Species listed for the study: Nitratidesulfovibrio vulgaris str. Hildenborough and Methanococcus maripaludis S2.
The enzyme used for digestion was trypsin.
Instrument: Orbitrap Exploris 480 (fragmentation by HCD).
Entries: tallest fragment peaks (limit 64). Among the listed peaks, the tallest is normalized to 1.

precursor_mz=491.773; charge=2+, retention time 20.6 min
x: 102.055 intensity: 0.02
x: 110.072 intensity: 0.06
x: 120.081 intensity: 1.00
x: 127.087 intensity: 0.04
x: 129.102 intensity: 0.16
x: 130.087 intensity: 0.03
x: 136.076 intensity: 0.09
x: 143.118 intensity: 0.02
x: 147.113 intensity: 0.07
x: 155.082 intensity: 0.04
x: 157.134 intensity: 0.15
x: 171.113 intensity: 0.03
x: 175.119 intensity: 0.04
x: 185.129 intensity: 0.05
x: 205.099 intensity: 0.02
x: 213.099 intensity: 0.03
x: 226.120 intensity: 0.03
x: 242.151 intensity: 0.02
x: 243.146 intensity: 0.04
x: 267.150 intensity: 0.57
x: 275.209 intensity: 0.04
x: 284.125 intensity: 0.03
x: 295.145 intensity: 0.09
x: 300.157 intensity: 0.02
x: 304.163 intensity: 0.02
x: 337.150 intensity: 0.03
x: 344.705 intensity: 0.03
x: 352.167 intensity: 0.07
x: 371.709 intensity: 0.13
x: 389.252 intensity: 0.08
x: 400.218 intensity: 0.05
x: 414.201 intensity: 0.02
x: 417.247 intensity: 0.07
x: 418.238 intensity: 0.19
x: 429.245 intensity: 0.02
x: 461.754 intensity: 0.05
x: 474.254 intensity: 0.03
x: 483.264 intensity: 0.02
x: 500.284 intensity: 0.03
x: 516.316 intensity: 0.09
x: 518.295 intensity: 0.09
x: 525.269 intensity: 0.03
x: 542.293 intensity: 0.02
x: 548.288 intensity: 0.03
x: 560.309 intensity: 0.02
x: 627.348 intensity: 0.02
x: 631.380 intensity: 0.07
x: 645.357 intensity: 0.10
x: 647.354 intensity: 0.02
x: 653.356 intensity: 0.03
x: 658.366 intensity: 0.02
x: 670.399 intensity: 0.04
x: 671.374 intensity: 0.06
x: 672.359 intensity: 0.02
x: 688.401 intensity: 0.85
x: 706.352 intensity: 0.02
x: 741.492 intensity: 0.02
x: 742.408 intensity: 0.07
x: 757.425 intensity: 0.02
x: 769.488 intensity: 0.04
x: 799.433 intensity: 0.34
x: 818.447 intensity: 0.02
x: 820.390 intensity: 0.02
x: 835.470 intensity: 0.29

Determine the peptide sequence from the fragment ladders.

Precursor m/z 491.773 at 2+ works out to 981.531 Da neutral mass.

We read the y series from the C-terminus, starting from water plus a proton (19.018):
y1 147.113: +128.095 = K
y2 275.209: +128.096 = K
y3 389.252: +114.043 = N
y4 518.295: +129.043 = E
y5 631.380: +113.085 = L/I
y6 688.401: +57.021 = G
y7 835.470: +147.069 = F
The last y ion falls 147.07 short of MH+, which corresponds to F

For the b series, read from the N-terminus and start from a proton (1.007):
b2 295.145: +294.138 = a gap consistent with F + F
b3 352.167: +57.022 = G

The assignment is FFGLENKK, and calculation gives its mass as 981.528 Da. Note that the steps do not separate L from I.

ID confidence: 99%
Fragment ions:
102.055 immonium E
120.081 immonium F
129.102 y1-H2O
130.087 y1-NH3
143.118 internal-GL-CO
147.113 y1
171.113 internal-GL
205.099 internal-FG
243.146 internal-NK
267.150 a2
275.209 y2
295.145 b2
300.157 internal-GLE
344.705 y6++
352.167 b3
389.252 y3
414.201 internal-GLEN
418.238 y7++
483.264 p-NH3++
500.284 y4-H2O
518.295 y4
631.380 y5
671.374 y6-NH3
688.401 y6
818.447 y7-NH3
835.470 y7